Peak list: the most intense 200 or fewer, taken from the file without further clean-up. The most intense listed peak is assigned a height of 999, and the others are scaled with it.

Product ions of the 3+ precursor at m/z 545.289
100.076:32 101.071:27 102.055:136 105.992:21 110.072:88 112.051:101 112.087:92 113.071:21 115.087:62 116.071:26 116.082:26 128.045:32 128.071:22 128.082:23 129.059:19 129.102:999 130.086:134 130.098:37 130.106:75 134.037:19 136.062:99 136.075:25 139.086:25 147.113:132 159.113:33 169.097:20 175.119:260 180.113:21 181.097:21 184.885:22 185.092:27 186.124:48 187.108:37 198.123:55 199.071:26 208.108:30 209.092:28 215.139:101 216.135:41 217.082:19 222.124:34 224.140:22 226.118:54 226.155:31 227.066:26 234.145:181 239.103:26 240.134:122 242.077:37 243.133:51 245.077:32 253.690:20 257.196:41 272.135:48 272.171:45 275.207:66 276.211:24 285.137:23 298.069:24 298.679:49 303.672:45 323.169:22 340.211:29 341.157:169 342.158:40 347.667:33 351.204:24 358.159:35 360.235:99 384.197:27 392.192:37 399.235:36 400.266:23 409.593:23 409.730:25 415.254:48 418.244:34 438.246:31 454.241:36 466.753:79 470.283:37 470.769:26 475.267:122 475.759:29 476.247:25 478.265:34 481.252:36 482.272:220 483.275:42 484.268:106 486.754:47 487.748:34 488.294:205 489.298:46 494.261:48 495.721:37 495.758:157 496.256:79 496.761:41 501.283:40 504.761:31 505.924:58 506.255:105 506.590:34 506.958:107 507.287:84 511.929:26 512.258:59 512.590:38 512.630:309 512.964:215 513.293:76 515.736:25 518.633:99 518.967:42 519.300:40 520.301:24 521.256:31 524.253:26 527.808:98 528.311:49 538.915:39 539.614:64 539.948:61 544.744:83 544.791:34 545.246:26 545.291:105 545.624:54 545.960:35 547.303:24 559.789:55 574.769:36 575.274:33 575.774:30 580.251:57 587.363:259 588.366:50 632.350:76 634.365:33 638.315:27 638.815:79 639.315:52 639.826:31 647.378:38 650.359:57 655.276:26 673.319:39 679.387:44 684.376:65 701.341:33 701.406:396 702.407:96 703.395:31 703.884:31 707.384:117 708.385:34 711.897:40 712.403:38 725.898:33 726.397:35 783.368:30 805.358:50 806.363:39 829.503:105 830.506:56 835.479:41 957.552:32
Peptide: LERT[Phospho]PQKNVQGKR (0.99)
PTMs: phosphorylation on T4; Molecular formula: C65H117N24O23P; Monoisotopic mass: 1632.8461 Da; Cleavages seen: 10 of 12; Protein: Replication factor C subunit 1 (RFC1, P35251); Location: 503-515; Protein's organism: Homo sapiens; Neutral mass: 1632.845 Da; Order not fixed by the main ion series: L1-E2, G11-K12
Peak assignments: 101.071 [Q immonium] | 102.055 [E immonium] | 112.087 [R-NH3 immonium] | 175.119 [y1] | 215.139 [a2] | 243.133 [b2] | 351.204 [y6 2+] | 360.235 [y3] | 399.235 [b3] | 415.254 [y7 2+] | 418.244 [b7-H3PO4 2+] | 470.283 [y4-H2O] | 470.769 [y8-NH3 2+] | 475.267 [b8-H3PO4 2+] | 482.272 [b4-H3PO4] | 483.275 [b4-H3PO4 13C] | 488.294 [y4] | 489.298 [y4 13C] | 512.630 [precursor-H3PO4 3+] | 512.964 [precursor-H3PO4 3+ 13C] | 513.293 [precursor-H3PO4 3+ 13C2] | 515.736 [b8-NH3 2+] | 524.253 [b8 2+] | 527.808 [y9 2+] | 528.311 [y9 2+ 13C] | 539.614 [precursor-NH3 3+] | 539.948 [precursor-NH3 3+ 13C] | 545.291 [precursor 3+] | 545.624 [precursor 3+ 13C] | 545.960 [precursor 3+ 13C2] | 580.251 [b4] | 587.363 [y5] | 588.366 [y5 13C] | 647.378 [y11-H3PO4 2+] | 684.376 [y6-NH3] | 701.406 [y6] | 702.407 [y6 13C] | 707.384 [b6-H3PO4] | 708.385 [b6-H3PO4 13C] | 711.897 [y12-H3PO4 2+] | 712.403 [y12-H3PO4 2+ 13C] | 805.358 [b6] | 806.363 [b6 13C] | 829.503 [y7] | 830.506 [y7 13C] | 835.479 [b7-H3PO4] | 957.552 [y8]

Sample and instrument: Species of origin: Homo sapiens. Sample conditions: material: cultured cells (cell line). MS used: Q Exactive HF.